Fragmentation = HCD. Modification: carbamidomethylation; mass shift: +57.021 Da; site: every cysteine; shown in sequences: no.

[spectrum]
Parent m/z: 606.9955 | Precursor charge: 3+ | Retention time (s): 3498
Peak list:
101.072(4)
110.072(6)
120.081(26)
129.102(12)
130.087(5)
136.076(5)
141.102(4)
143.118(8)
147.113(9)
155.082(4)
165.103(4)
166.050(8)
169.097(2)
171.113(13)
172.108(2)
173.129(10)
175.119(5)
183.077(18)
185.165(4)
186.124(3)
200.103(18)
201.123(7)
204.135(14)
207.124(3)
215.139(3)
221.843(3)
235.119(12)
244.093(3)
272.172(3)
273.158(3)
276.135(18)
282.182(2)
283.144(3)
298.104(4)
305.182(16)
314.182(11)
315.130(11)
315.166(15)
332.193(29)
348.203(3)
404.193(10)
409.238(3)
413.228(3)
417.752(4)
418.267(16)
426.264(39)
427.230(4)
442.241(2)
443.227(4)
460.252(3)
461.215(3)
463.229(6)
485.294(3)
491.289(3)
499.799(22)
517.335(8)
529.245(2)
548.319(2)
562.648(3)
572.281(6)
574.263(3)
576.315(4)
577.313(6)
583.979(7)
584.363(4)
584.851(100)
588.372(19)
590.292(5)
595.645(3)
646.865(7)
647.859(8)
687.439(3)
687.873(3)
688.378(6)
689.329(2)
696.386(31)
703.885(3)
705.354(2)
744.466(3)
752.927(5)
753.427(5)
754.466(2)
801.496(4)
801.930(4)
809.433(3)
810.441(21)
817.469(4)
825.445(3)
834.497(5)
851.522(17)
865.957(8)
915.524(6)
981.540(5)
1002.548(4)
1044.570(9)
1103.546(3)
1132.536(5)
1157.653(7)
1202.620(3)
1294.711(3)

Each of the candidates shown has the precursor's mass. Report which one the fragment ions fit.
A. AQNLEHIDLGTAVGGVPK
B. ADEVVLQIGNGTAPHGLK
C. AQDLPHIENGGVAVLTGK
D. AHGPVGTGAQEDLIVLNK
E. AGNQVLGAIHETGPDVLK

Select C (AQDLPHIENGGVAVLTGK).

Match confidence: 0.99
Annotation: 101.072 Q immonium, 110.072 H immonium, 129.102 y1-H2O, 130.087 y1-NH3, 147.113 y1, 172.108 a2, 183.077 b2-NH3, 186.124 y2-H2O, 200.103 b2, 201.123 y4-NH3(2+), 204.135 y2, 298.104 b3-NH3, 305.182 y3, 315.130 b3, 348.203 int. LPH, 418.267 y4, 463.229 int. DLPH, 517.335 y5, 588.372 y6, 647.859 y13(2+), 687.439 y7, 687.873 y14-NH3(2+), 696.386 y14(2+), 744.466 y8, 752.927 y15(2+), 753.427 y15(2+) 13C, 801.930 y16-NH3(2+), 810.441 y16(2+), 865.957 y17-NH3(2+), 915.524 y10, 1044.570 y11, 1132.536 b11, 1157.653 y12, 1294.711 y13